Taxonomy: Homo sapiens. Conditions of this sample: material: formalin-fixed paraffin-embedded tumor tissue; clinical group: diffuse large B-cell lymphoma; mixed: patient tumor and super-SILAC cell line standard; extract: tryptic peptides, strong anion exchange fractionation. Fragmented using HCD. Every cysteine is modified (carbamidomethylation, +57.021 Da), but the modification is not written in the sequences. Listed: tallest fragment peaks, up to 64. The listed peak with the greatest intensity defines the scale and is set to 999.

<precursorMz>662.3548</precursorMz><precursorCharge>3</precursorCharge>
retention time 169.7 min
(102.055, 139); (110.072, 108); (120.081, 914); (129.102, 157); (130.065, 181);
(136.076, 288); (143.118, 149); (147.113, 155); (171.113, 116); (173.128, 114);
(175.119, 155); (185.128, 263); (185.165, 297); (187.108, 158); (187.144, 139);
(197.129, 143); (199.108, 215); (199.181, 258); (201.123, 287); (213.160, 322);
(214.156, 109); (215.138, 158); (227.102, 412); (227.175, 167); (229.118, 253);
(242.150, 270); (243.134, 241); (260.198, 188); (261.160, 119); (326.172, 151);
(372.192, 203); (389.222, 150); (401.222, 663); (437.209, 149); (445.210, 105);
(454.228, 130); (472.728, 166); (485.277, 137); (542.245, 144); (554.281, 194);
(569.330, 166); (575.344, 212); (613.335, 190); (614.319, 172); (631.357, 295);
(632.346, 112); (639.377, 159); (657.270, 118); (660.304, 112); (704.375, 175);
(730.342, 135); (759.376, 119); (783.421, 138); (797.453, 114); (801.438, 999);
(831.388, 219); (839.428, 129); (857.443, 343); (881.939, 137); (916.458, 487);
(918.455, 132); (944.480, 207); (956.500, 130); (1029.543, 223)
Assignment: QLFLEPEVLDPESVELK (near certain, 99%)
Monoisotopic mass: 1984.0405 Da
Backbone bonds with an ion: 11 of 16
Protein: Flap endonuclease 1 (FEN1, P39748)
Residues: 281-297
Species: Homo sapiens
Precursor neutral mass: 1984.043 Da
Peak annotations: {"147.113": "y1", "260.198": "y2", "575.344": "y5", "704.375": "y6", "801.438": "y7", "401.222": "y7 2+", "916.458": "y8", "1029.543": "y9", "242.150": "b2", "389.222": "b3", "631.357": "b5", "857.443": "b7", "956.500": "b8", "129.102": "y1-H2O", "783.421": "y7-H2O", "372.192": "b3-NH3", "485.277": "b4-NH3", "613.335": "b5-H2O", "614.319": "b5-NH3", "839.428": "b7-H2O", "214.156": "a2", "185.165": "internal-VL-CO", "187.108": "internal-SV", "199.108": "internal-EP-CO", "201.123": "internal-EV-CO", "213.160": "internal-VL", "215.138": "internal-LE-CO", "227.102": "internal-EP", "229.118": "internal-EV", "243.134": "internal-LE", "261.160": "internal-LF", "326.172": "internal-PEV", "542.245": "internal-PESVE", "554.281": "internal-PEVLD", "102.055": "E immonium", "120.081": "F immonium"}